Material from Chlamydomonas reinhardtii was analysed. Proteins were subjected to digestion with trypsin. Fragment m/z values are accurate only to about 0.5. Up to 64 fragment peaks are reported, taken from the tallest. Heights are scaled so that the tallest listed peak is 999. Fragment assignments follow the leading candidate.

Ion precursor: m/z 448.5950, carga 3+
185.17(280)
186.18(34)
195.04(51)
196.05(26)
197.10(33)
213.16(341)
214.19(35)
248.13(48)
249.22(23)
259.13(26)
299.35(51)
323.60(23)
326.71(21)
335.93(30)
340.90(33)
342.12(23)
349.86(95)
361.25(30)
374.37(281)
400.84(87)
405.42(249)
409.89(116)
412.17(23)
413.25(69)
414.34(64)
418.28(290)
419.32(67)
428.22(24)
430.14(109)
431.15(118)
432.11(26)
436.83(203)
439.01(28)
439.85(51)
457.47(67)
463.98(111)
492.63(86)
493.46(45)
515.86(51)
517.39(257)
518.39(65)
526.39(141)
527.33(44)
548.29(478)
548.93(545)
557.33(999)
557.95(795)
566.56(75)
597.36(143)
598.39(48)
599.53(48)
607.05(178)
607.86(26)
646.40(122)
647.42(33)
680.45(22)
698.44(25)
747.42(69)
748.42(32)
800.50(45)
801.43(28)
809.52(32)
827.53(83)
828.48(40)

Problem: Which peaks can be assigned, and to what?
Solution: y2 at 248.13; y3 at 361.25; y4 at 418.28; y5 at 517.39; y6 at 646.40; y7 at 747.42; y7++ at 374.37; y8++ at 409.89; b2 at 213.16; b4 at 413.25; b5 at 526.39; b6 at 597.36; b7 at 698.44; b7++ at 349.86; b8 at 827.53; b9++ at 463.98; b11++ at 548.93; y8-H2O++ at 400.84; y11-H2O++ at 557.33; y12-H2O++ at 607.05; b7-H2O at 680.45; b8-H2O++ at 405.42; a2 at 185.17; y4 iso1 at 419.32; y5 iso1 at 518.39; b5 iso1 at 527.33; b6 iso1 at 598.39; y6 iso1 at 647.42; y7 iso1 at 748.42; b8 iso1 at 828.48

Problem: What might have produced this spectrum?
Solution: LVEAIATEVGLTK, 0.99

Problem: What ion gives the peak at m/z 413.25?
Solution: m/z: 413.25 | Ion: b4 | Description: the first 4 residues (LVEA), charge 1+

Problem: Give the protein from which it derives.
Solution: Uncharacterized protein (CHLRE_06g285401v5, A0A2K3DPX1), residues 44 to 56.

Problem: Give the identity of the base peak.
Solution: For m/z 557.33, the assignment is y11-H2O++: the last 11 residues (EAIATEVGLTK), charge 2+ after loss of water.

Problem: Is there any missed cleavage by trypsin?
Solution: No.